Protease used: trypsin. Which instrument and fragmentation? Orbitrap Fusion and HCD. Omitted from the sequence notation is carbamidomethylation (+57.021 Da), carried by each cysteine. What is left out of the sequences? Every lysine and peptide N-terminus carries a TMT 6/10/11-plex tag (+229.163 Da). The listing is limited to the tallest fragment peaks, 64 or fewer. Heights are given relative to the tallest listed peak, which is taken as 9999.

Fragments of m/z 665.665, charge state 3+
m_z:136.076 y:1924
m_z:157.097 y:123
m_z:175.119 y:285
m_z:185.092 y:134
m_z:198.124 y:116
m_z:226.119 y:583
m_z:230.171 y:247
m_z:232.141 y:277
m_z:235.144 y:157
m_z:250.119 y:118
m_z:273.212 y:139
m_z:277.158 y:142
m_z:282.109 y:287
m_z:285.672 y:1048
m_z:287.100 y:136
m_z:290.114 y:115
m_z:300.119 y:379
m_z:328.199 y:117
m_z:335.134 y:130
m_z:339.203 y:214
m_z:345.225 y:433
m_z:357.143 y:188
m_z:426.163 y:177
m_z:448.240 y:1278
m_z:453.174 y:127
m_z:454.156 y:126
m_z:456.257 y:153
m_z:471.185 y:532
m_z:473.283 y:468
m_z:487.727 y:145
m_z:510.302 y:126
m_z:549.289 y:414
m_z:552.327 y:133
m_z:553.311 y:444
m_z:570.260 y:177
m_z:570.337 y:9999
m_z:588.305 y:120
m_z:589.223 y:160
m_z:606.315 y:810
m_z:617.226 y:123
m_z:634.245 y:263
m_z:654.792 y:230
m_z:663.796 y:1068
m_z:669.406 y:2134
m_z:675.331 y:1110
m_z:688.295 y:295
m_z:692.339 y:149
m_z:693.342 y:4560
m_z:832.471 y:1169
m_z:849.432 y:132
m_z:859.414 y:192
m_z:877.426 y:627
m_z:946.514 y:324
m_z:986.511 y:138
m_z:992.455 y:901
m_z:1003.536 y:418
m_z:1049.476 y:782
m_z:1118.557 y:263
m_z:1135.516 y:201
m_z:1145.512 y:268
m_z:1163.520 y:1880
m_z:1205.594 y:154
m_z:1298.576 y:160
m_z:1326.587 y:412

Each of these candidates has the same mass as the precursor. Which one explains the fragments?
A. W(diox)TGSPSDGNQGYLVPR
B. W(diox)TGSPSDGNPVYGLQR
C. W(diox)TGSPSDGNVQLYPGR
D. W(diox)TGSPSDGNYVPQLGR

Selected: D, W(diox)TGSPSDGNYVPQLGR.

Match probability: 0.90
Annotated peaks:
- 570.337: y5
- 693.342: b4
- 669.406: y6
- 136.076: imm. Y
- 1163.520: b9
- 448.240: b1
- 832.471: y7
- 675.331: b4-18
- 285.672: y5^2+
- 992.455: b7
- 606.315: b3
- 1049.476: b8
- 877.426: b6
- 226.119: PQ internal
- 471.185: PSDGN internal
- 473.283: y4
- 553.311: y5-17
- 345.225: y3
- 1003.536: y9
- 549.289: b2
- 1326.587: b10
- 300.119: PSD internal
- 946.514: y8
- 282.109: PSD-18 internal
- 175.119: y1
- 232.141: y2
- 1145.512: b9-18
- 1118.557: y10
- 634.245: PSDGNY internal
- 230.171: tag ion
- 339.203: PQL internal
- 859.414: b6-18
- 357.143: PSDG internal
- 1205.594: y11
- 456.257: y4-17
- 277.158: y5-17^2+
- 986.511: y9-17
- 287.100: DGN internal
- 185.092: SP internal
- 849.432: a6
- 335.134: GNY internal
- 157.097: SP-28 internal
- 588.305: b3-18
- 328.199: y3-17
- 198.124: PQ-28 internal